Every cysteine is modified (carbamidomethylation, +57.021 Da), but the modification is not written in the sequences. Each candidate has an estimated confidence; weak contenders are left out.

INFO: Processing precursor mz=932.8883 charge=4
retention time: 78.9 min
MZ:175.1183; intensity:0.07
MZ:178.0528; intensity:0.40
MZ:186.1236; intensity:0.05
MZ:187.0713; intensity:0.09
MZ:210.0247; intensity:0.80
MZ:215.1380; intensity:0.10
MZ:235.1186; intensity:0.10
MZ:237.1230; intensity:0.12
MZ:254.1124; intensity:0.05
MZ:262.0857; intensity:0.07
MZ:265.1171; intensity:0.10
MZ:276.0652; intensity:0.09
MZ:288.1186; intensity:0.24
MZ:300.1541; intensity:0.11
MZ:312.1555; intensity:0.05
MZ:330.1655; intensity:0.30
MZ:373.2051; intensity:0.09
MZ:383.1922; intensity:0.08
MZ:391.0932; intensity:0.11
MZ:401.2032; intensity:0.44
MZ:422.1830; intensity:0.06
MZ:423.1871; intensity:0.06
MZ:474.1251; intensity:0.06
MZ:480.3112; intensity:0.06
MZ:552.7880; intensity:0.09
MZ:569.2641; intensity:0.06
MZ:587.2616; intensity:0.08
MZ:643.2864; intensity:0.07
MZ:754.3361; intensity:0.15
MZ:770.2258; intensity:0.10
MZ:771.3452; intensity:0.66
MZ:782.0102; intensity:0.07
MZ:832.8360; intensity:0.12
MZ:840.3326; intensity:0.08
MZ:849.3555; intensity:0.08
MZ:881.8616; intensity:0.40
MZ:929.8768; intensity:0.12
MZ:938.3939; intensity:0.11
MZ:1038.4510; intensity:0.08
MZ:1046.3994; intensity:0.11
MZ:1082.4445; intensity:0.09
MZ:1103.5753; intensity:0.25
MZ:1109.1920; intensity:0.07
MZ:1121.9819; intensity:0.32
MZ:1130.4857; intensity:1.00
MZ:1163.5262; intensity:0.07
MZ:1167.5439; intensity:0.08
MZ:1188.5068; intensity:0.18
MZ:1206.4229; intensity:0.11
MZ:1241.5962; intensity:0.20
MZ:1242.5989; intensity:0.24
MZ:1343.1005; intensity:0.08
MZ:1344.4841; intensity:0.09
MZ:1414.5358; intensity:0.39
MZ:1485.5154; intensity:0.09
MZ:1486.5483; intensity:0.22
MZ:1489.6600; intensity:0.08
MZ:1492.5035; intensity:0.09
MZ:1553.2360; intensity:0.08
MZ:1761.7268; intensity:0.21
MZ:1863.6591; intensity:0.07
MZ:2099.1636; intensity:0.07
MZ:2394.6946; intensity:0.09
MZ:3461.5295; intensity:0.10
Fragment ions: y19^2 1130.49 | y6 771.35 | b4 401.20 | y11 1414.54 | y19-NH3^2 1121.98 | b3 330.17 | internal-TDA 288.12 | y14 1761.73 | y15-NH3^2 929.88 | y13^2 832.84 | y15^2 938.39 | y8 1046.40 | y9 1206.42 | internal-CDD 391.09 | internal-DAI 300.15 | internal-PH 235.12 | b2 215.14 | a4 373.21 | internal-DA 187.07 | internal-CD 276.07 | y17^2 1038.45 | b4-H2O 383.19 | internal-TC 262.09 | y5 643.29 | y1 175.12 | b3-H2O 312.16
Hits:
1. LTDAIDATCDDYDPSSINPHIAHCCN[+0.9840]QSYSMR | 0.90
PTMs: deamidation on N26
Elemental formula: C152H230N44O58S4
Theoretical neutral mass: 3727.5283 Da
Precursor mass error: -1.1 ppm
Matched intensity: 51%
Cleavages seen: 14 of 31
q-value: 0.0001
Measured neutral mass: 3727.524 Da
Residues the ladder does not order: L1-T2, I5-D13, P14-S15, S16-I17, H20-I21, A22-H23, C25-N26, S28-M31

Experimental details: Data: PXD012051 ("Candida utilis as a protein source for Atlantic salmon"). The sample was prepared from Salmo salar. The proteins had been digested by trypsin. The instrument in this experiment was Q Exactive.